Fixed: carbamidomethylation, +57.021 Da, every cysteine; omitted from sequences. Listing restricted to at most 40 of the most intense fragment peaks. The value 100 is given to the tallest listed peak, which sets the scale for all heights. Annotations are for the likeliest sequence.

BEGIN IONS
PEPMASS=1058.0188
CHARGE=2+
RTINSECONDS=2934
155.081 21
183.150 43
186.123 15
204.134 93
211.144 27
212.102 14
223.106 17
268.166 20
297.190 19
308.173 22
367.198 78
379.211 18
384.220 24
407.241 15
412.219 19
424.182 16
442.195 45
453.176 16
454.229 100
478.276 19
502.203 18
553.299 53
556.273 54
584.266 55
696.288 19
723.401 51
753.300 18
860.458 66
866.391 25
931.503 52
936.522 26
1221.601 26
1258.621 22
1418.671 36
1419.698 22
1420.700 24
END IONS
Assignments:
- y(2), 204.134
- y(3), 367.198
- y(4), 454.229
- y(5), 553.299
- y(7), 723.401
- y(8), 860.458
- y(9), 931.503
- y(13), 1418.671
- b(7), 584.266
- y(2)-H2O, 186.123
- b(6)-H2O, 453.176
- a(7), 556.273
- GP internal, 155.081
- PL-CO internal, 183.150
- PL internal, 211.144
- GGP internal, 212.102
- GPL internal, 268.166
- VAH internal, 308.173
- AHGI internal, 379.211
- HGIV internal, 407.241
- LCNN internal, 502.203
Sequences that fit:
1. GDSGGPLLCNNVAHGIVSYGK [90%]
Mods: only the fixed ones | Formula: C90H143N27O30S | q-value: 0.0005 | Protein: Cathepsin G (CTSG, P08311) | Residues: 199-219 | Organism: Homo sapiens | Precursor neutral mass: 2114.023 Da | Residues the ladder does not order: G1-L7, C9-V12, G15-I16, G20-K21

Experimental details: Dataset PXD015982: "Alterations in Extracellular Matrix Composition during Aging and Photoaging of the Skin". Sampled organism(s): Homo sapiens. Cryo-milled skin was extracted step-wise into a cellular fraction (NaCl/CHAPS), a soluble ECM fraction (chaotrope) and an insoluble ECM fraction (CNBr digest). Each fraction was digested by FASP with trypsin and analysed by nanoLC C18 120-min gradient on an LTQ Orbitrap Velos with top-20 CID. The sample: material: skin, hip. Enzyme: trypsin. Spectra from LTQ Orbitrap Velos.